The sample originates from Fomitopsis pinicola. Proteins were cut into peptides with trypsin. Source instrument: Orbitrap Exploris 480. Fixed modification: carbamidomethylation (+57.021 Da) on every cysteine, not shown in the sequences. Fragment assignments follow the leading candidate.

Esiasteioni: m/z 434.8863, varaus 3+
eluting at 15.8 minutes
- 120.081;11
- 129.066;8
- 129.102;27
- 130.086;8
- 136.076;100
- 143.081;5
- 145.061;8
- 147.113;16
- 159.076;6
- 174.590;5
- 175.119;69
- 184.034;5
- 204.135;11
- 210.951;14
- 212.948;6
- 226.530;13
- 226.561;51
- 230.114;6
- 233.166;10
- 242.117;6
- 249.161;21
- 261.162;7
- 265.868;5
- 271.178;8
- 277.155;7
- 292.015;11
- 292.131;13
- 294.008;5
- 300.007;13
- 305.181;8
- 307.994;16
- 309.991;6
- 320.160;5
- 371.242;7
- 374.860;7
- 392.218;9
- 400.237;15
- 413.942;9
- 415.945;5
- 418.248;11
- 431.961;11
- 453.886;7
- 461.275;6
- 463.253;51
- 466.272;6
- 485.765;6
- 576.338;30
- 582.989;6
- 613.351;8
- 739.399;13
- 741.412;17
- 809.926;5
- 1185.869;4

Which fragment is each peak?
175.119: y1 +R
466.272: y3 +YK
613.351: y4 +F
741.412: y5 +Q
485.765: y7(2+) +TQ
145.061: b2 +GS
120.081: Imm-F
136.076: Imm-Y

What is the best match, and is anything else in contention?
  GSSTTQQFYKR (high)

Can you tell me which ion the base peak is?
The peak at m/z 136.076 is the ion Imm-Y, which here means the immonium ion of tyrosine.

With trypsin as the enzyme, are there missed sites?
No cut occurred after K10, so the count is 1.

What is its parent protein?
Cytoskeleton assembly control protein (DAEQUDRAFT_16941, A0A165UJH6, Daedalea quercina), residues 908 to 918; the same sequence is also encoded elsewhere (other genes: 1).

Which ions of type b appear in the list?
b2.